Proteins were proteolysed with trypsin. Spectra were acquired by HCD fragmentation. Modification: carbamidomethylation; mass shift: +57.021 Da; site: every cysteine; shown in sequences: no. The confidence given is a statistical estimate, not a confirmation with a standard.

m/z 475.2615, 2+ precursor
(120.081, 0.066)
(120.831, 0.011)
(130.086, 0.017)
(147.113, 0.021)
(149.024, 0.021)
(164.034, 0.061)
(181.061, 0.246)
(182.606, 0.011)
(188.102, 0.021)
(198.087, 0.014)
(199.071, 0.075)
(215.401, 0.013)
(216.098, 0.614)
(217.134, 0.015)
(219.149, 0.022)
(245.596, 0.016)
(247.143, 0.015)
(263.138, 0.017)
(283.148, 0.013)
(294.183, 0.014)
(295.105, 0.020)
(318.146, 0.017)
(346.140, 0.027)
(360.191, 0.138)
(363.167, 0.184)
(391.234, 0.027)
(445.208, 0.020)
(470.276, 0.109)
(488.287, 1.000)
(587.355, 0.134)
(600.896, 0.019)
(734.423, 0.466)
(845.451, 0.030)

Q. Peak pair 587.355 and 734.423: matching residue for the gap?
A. That is a gap of 147.068, so it matches phenylalanine (F) (residue mass 147.068).

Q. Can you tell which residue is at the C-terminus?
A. K = lysine.

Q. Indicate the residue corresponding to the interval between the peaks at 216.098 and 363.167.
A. The match is phenylalanine (F): gap 147.069, residue mass 147.068.

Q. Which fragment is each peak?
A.
ion	m/z
y1 +K	147.113
y2 +F	294.183
y3 +P	391.234
y4 +P	488.287
y5 +V	587.355
y6 +F	734.423
b2 +SQ	216.098
b3 +F	363.167
y1-NH3	130.086
y4-H2O	470.276
y7-NH3	845.451
b2-H2O	198.087
b2-NH3	199.071
b3-NH3	346.140
b4-NH3	445.208
a2	188.102
FV-CO internal	219.149
FV internal	247.143
immonium F	120.081

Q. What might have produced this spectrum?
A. SQFVPPFK
Est. probability: 99%

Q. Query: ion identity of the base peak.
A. m/z 488.287 is y4: the last 4 residues (PPFK), charge 1+.

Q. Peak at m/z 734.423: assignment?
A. The m/z 734.423 peak is y6, meaning the last 6 residues (FVPPFK), charge 1+.

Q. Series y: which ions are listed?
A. y1, y2, y3, y4, y5 and y6.

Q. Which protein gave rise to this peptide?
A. Nuclear protein MDM1 (MDM1, Q8TC05), residues 217 to 224.